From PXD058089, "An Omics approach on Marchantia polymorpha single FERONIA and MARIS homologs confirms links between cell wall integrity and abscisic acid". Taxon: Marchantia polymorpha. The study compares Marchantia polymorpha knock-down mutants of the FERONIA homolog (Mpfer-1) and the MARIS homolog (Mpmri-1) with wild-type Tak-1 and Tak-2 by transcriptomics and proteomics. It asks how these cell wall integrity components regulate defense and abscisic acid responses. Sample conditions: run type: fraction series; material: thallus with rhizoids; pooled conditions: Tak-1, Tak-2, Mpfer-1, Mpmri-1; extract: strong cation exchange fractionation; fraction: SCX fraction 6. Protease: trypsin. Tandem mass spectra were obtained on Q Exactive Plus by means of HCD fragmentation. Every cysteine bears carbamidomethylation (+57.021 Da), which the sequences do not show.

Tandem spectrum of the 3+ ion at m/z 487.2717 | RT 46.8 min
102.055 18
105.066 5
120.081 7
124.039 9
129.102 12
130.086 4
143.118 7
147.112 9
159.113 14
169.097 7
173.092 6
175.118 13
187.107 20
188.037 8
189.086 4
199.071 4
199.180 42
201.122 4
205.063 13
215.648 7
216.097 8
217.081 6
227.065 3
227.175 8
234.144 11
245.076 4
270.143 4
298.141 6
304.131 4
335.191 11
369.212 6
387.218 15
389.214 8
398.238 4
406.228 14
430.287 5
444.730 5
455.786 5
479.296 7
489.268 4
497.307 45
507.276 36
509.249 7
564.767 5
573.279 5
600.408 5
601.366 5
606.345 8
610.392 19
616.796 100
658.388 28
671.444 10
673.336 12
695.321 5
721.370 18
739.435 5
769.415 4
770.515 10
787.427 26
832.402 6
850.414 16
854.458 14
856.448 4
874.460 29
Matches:
1. KPATVIEDVTATSK, very strong, 99%
Modified residues: none | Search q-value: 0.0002 | Observed mass: 1458.793 Da
Fragment ions: 102.055 immonium E | 105.066 b2-NH3(2+) | 129.102 y1-H2O | 130.086 y1-NH3 | 147.112 y1 | 234.144 y2 | 270.143 PAT internal | 335.191 y3 | 369.212 PATV internal | 398.238 b4 | 406.228 y4 | 479.296 b5-H2O | 489.268 y5-H2O | 497.307 b5 | 507.276 y5 | 606.345 y6 | 610.392 b6 | 721.370 y7 | 739.435 b7 | 832.402 y8-H2O | 850.414 y8 | 854.458 b8